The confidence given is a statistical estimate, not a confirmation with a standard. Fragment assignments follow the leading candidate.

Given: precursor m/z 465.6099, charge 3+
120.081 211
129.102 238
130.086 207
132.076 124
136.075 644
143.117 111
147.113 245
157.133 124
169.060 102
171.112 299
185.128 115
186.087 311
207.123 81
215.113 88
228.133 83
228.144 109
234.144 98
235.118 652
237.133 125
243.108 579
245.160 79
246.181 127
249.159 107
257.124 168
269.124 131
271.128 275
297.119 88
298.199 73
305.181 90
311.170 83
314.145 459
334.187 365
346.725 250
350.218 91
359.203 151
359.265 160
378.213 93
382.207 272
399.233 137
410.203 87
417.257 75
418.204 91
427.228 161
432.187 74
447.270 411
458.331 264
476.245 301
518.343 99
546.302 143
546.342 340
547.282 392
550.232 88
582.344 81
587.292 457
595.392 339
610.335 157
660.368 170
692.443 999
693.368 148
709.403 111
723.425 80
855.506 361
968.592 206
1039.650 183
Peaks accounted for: y1-H2O (129.102) | y1-NH3 (130.086) | imm Y (136.075) | a2 (143.117) | y1 (147.113) | b2 (171.112) | b3 (228.133) | internal-GGQ (243.108) | y2 (246.181) | internal-GQA (257.124) | y5++ (298.199) | internal-GGQA (314.145) | internal-PHV (334.187) | y6++ (346.725) | internal-HVL (350.218) | y3 (359.265) | a5 (399.233) | b5-NH3 (410.203) | b5 (427.228) | internal-PHVL (447.270) | y4 (458.331) | internal-PHVLV (546.342) | y5 (595.392) | y6 (692.443) | y7 (855.506) | y8 (968.592)
Assignment: LGGQALYPHVLVK (0.99)
Elemental formula: C66H107N17O16
Calculated monoisotopic mass: 1393.8082 Da
Bonds covered: 10 of 12
Protein match: Heterogeneous nuclear ribonucleoprotein U-like protein 1 (HNRNPUL1, Q9BUJ2)
Location: 363-375
Protein's organism: Homo sapiens
Observed mass: 1393.808 Da

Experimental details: The sample was obtained from Homo sapiens. Sample details: clinical group: histologically normal; time: fetal; material: gut; extract: basic reversed-phase peptide fractionation; method: basic reversed-phase fractionation, LTQ Orbitrap Elite; fraction: 14. Fragmented by HCD.